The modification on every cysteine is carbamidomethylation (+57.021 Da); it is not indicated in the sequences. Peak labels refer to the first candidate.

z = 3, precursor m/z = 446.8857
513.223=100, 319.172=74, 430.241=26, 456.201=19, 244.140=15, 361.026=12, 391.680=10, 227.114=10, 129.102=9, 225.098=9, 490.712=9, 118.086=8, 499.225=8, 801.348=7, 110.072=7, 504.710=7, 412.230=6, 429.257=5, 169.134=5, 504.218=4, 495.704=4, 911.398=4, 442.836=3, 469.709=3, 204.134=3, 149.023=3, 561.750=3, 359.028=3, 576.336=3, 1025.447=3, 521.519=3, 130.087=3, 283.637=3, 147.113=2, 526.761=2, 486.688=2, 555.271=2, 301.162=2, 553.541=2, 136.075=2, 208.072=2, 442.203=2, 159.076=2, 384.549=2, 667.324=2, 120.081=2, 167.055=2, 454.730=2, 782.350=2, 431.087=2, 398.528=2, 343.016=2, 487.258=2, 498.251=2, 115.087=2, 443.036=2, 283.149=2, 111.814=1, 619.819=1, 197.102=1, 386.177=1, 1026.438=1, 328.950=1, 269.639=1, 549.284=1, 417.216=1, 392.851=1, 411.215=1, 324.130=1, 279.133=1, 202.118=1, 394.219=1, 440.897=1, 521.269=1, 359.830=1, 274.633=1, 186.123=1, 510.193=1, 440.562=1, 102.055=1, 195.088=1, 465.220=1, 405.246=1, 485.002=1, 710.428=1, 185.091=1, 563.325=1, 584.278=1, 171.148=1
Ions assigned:
118.086,y1 +V
225.098,b2 +SH
667.324,b6
782.350,b7 +D
391.680,b7++
911.398,b8 +E
456.201,b8++
1025.447,b9 +N
513.223,b9++
561.750,b10++ +P
504.218,b9-H2O++
504.710,b9-NH3++
197.102,a2
102.055,immonium E
110.072,immonium H
Suggested sequence: SHGRTQDENPVV 0.99
Modified residues: none | Calculated mass: 1337.6324 Da | Backbone bonds with an ion: 7 of 11 | Species: Homo sapiens | Neutral mass: 1337.635 Da | Termini: one end was not made by the enzyme

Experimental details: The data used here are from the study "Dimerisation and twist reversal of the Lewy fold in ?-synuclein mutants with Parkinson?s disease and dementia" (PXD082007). The origin of the sample is Homo sapiens. Sample details: material: brain; extract: sarkosyl-insoluble fraction; method: label-free LC-MS/MS, Q Exactive Plus. Proteins were cut into peptides with trypsin. Fragmentation method: HCD.